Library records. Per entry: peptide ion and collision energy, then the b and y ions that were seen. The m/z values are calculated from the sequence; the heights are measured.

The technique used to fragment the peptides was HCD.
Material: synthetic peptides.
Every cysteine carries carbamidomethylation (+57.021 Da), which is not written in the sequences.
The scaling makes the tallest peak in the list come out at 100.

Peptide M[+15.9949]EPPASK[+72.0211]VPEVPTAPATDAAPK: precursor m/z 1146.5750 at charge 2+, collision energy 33
147.1128  6 "y1"
244.1656  29 "y2"
315.2027  6 "y3"
374.1380  10 "b3"
386.2398  8 "y4"
471.1908  5 "b4"
501.2667  5 "y5"
542.2279  7 "b5"
629.2599  7 "b6"
770.4043  39 "y8"
829.3760  11 "b7"
841.4414  7 "y9"
928.4445  29 "b8"
1008.5360  39 "y20++"
1039.5419  61 "y11"
1138.6102  11 "y12"
1253.6083  5 "b11"
1364.7056  100 "y14"
1463.7740  10 "y15"

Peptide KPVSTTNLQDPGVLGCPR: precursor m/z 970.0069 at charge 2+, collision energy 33
175.1190  2 "y1"
226.1550  6 "b2"
272.1717  4 "y2"
325.2234  8 "b3"
412.2554  5 "b4"
432.2024  1 "y3"
489.2238  6 "y4"
513.3031  3 "b5"
602.3079  7 "y5"
614.3508  2 "b6"
728.3937  2 "b7"
758.3978  2 "y7"
841.4778  4 "b8"
855.4506  100 "y8"
905.9595  2 "y17++"
969.5364  2 "b9"
1084.5634  14 "b10"
1098.5360  9 "y10"
1211.6201  6 "y11"
1325.6631  6 "y12"
1337.7059  1 "b13"
1426.7107  7 "y13"
1527.7584  4 "y14"
1614.7904  10 "y15"
1713.8589  2 "y16"
1810.9116  2 "y17"

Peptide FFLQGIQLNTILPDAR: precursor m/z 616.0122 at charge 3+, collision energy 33
175.1190  10 "y1"
229.6215  10 "y4++"
246.1561  100 "y2"
286.1635  2 "y5++"
295.1441  38 "b2"
361.1830  7 "y3"
408.2282  7 "b3"
458.2358  62 "y4"
536.2867  5 "b4"
571.3198  64 "y5"
593.3082  8 "b5"
684.4039  27 "y6"
706.3923  10 "b6"
785.4516  23 "y7"
834.4509  7 "b7"
899.4945  21 "y8"
947.5349  5 "b8"
1012.5786  8 "y9"
1061.5779  1 "b9"
1140.6372  2 "y10"
1162.6255  2 "b10"
1310.7427  2 "y12"

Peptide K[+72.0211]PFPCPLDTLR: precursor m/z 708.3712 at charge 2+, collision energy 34
175.1190  34 "y1"
288.2030  5 "y2"
298.1761  32 "b2"
389.2507  27 "y3"
437.7262  2 "y7++"
445.2445  100 "b3"
504.2776  4 "y4"
714.4145  53 "y6"

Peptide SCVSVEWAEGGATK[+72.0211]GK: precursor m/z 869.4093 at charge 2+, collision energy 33
147.1128  14 "y1"
204.1343  30 "y2"
347.1384  9 "b3"
404.2504  46 "y3"
505.2980  50 "y4"
576.3351  13 "y5"
633.3566  24 "y6"
690.3781  91 "y7"
819.4207  73 "y8"
890.4578  100 "y9"
1076.5371  92 "y10"
1205.5797  87 "y11"
1304.6481  37 "y12"
1391.6802  49 "y13"
1490.7485  12 "y14"

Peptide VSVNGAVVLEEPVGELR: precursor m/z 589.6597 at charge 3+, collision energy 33
175.1190  30 "y1"
187.1077  4 "b2"
287.1714  2 "y5++"
288.2030  18 "y2"
335.6978  27 "y6++"
400.2191  2 "b4"
417.2456  2 "y3"
457.2405  1 "b5"
474.2671  34 "y4"
528.2776  8 "b6"
573.3355  19 "y5"
627.3461  13 "b7"
670.3882  100 "y6"
726.4145  5 "b8"
799.4308  21 "y7"
839.4985  2 "b9"
928.4734  21 "y8"
1041.5575  12 "y9"
1140.6259  6 "y10"
1239.6943  2 "y11"

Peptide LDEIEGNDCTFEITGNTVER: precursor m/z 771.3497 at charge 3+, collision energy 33
175.1190  24 "y1"
229.1183  29 "b2"
304.1616  6 "y2"
358.1609  40 "b3"
403.2299  5 "y3"
471.2449  8 "b4"
504.2776  11 "y4"
600.2875  7 "b5"
618.3206  14 "y5"
675.3420  69 "y6"
776.3897  100 "y7"
886.3788  5 "b8"
889.4738  47 "y8"
1018.5164  32 "y9"
1165.5848  13 "y10"
1266.6324  5 "y11"
1423.5682  4 "b12"

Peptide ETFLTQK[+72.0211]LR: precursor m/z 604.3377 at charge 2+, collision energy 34
175.1190  18 "y1"
231.0975  9 "b2"
288.2030  10 "y2"
359.2163  2 "y5++"
378.1660  4 "b3"
488.3191  16 "y3"
616.3777  34 "y4"
717.4254  100 "y5"
830.5094  43 "y6"
977.5778  32 "y7"
1078.6255  1 "y8"

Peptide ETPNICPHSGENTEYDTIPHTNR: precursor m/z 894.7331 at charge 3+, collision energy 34
175.1190  26 "y1"
231.0975  6 "b2"
289.1619  3 "y2"
312.6642  16 "y5++"
390.2096  7 "y3"
527.2685  8 "y4"
624.3212  100 "y5"
668.7830  6 "b12++"
737.4053  4 "y6"
812.3607  6 "b7"
838.4530  13 "y7"
935.9194  6 "y16++"
953.4799  17 "y8"
984.4457  9 "y17++"
1116.5432  14 "y9"
1121.0031  3 "y19++"
1226.5509  9 "y21++"
1245.5858  7 "y10"
1733.7726  5 "y15"

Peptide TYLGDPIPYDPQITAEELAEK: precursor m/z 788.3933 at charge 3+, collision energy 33
147.1128  23 "y1"
265.1183  25 "b2"
347.1925  13 "y3"
550.2507  11 "b5"
614.8246  8 "y11++"
760.3876  11 "b7"
789.3989  100 "y7"
890.4465  38 "y8"
1003.5306  12 "y9"
1228.6420  9 "y11"

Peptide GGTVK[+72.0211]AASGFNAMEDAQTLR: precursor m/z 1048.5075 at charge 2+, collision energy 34
175.1190  39 "y1"
216.0979  29 "b3"
288.2030  8 "y2"
315.1663  18 "b4"
389.2507  18 "y3"
515.2824  7 "b5"
517.3093  10 "y4"
586.3195  6 "b6"
588.3464  100 "y5"
703.3734  24 "y6"
832.4159  22 "y7"
963.4564  23 "y8"
1034.4935  18 "y9"
1148.5365  32 "y10"
1295.6049  15 "y11"
1352.6263  53 "y12"
1439.6583  55 "y13"
1510.6954  65 "y14"
1581.7325  53 "y15"
1781.8486  17 "y16"

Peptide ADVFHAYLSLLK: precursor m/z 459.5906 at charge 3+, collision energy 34
147.1128  100 "y1"
187.0713  48 "b2"
260.1969  80 "y2"
286.1397  13 "b3"
373.2809  22 "y3"
460.3130  83 "y4"
472.7818  70 "y8++"
546.3160  23 "y9++"
570.2671  39 "b5"
573.3970  22 "y5"
595.8502  7 "y10++"
641.3042  7 "b6"
653.3637  6 "y11++"
736.4603  44 "y6"
807.4974  88 "y7"
917.4516  6 "b8"
944.5564  29 "y8"
1091.6248  7 "y9"